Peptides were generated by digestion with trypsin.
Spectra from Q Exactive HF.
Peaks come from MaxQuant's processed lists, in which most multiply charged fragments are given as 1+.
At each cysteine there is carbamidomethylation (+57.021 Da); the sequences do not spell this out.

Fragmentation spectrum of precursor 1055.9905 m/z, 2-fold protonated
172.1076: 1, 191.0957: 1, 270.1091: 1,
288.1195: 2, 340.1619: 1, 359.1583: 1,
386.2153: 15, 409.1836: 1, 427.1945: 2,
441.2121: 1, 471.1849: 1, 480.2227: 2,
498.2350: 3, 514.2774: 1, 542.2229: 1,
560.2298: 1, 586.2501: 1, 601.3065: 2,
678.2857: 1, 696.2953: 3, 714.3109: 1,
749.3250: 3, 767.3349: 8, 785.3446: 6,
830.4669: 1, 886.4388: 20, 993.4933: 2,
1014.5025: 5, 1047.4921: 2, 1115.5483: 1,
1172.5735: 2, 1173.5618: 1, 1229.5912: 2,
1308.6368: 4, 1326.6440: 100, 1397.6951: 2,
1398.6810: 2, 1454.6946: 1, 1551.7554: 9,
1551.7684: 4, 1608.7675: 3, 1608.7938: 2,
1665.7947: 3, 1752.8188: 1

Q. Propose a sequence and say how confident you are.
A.
1. ASEASGGPGAPGGTGAPSTSGAPGGR - near certain, 99%

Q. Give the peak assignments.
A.
ion	m/z
b3-H2O+	270.11
b3+	288.12
b4+	359.16
y4+	386.22
internal-PGGTGA	441.21
y6+	514.28
b7-H2O+	542.22
b7+	560.23
y7+	601.31
b9-H2O+	696.30
b9+	714.31
b10-H2O+	767.33
b10+	785.34
y10+	886.44
y12+	1014.50
p-NH3++	1047.49
y13+	1115.55
y14+	1172.57
y15+	1229.59
y16-H2O+	1308.64
y16+	1326.64
y17+	1397.70
y18+	1454.69
y19+	1551.76
y20+	1608.77
y21+	1665.79
y22+	1752.82

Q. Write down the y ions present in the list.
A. y4, y6, y7, y10, y12, y13, y14, y15, y16, y17, y18, y19, y20, y21 and y22.

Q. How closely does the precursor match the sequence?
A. The m/z calculates to 1055.9910, so the error is -0.5 ppm.